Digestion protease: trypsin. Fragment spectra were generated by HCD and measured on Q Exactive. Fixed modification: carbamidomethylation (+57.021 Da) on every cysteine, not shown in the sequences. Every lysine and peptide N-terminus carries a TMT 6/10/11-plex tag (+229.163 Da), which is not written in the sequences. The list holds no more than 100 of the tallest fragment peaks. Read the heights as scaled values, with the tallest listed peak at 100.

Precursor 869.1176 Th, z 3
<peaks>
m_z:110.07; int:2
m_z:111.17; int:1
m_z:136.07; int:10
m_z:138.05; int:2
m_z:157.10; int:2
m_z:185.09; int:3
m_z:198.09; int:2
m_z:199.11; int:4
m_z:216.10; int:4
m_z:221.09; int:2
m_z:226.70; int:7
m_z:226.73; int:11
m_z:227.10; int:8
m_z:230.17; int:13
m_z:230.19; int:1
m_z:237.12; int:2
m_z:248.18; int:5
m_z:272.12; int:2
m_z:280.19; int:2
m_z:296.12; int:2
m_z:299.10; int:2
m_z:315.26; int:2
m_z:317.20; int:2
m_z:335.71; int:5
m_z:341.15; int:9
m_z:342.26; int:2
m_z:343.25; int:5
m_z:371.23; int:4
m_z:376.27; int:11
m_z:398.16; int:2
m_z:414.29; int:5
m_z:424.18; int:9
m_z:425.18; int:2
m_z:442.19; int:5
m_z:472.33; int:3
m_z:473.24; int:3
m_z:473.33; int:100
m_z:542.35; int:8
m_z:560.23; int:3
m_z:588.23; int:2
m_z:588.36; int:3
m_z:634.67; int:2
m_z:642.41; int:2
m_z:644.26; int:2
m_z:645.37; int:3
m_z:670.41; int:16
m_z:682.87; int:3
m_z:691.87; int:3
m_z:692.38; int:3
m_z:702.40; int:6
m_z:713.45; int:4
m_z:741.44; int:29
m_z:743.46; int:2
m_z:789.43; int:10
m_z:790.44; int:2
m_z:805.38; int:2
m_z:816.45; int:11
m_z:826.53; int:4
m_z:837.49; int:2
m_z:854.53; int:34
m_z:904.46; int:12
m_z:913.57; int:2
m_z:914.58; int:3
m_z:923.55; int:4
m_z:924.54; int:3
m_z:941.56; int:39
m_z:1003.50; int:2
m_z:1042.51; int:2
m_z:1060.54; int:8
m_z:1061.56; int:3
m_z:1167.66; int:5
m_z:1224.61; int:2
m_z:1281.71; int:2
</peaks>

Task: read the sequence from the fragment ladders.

The uncharged mass of the precursor at m/z 869.1176 (3+) is 2604.331 Da.

The y ladder begins at 19.018 (water plus a proton) and is read from the C-terminus:
y1 376.27: +357.25 = K(+229.16)
y2 473.33: +97.06 = P
y3 588.36: +115.03 = D
y4 645.37: +57.01 = G
y5 702.40: +57.03 = G
y6 789.43: +87.03 = S
y7 904.46: +115.03 = D
y9 1060.54: +156.08 = a mass that would fit G + V
End of the y ladder to MH+: 1544.80 = residues left unassigned

b ions: N-terminus first, starting mass one proton (1.007):
b1 343.25: +342.24 = L/I with the terminal +229.16
b2 414.29: +71.04 = A
b3 542.35: +128.06 = Q
b4 670.41: +128.06 = Q
b5 741.44: +71.03 = A
b6 854.53: +113.09 = L/I
b7 941.56: +87.03 = S
b9 1167.66: +226.10 = a mass that would fit E + P
b10 1281.71: +114.05 = N

Across the two ladders, b 1281.71 to the complement of y 1060.54: 264.10 = a mass that would fit T + Y

Together the steps give LAQQALS[gap 226.10]N[gap 264.10][gap 156.08]DSGGDPK, with each open stretch written as its mass. Each L may be isoleucine.

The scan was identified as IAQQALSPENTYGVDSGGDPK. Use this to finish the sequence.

226.10 Da is PE, whose residues add up to 226.095.
264.10 Da is TY, whose residues add up to 264.111.
156.08 Da is GV, whose residues add up to 156.090.
Whole peptide: calculated 2604.344 Da, measured 2604.331.

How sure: firm
Fragment ions: {"y1": 376.27, "y2": 473.33, "y3": 588.36, "y4": 645.37, "y5": 702.40, "y6": 789.43, "y7": 904.46, "y9": 1060.54, "b1": 343.25, "b2": 414.29, "b3": 542.35, "b4": 670.41, "b5": 741.44, "b6": 854.53, "b7": 941.56, "b9": 1167.66, "b10": 1281.71, "b6-NH3": 837.49, "b7-H2O": 923.55, "b7-NH3": 924.54, "a1": 315.26, "a4": 642.41, "a5": 713.45, "a6": 826.53, "a7": 913.57, "internal GV": 157.10, "internal SP": 185.09, "internal NT-H2O": 198.09, "internal PE-CO": 199.11, "internal NT": 216.10, "internal YG": 221.09, "internal PE": 227.10, "internal GVD": 272.12, "internal PEN": 341.15, "internal PENT": 442.19, "imm(Y)": 136.07, "cleaved tag": 230.17, "y6 isotope": 790.44, "y9 isotope": 1061.56}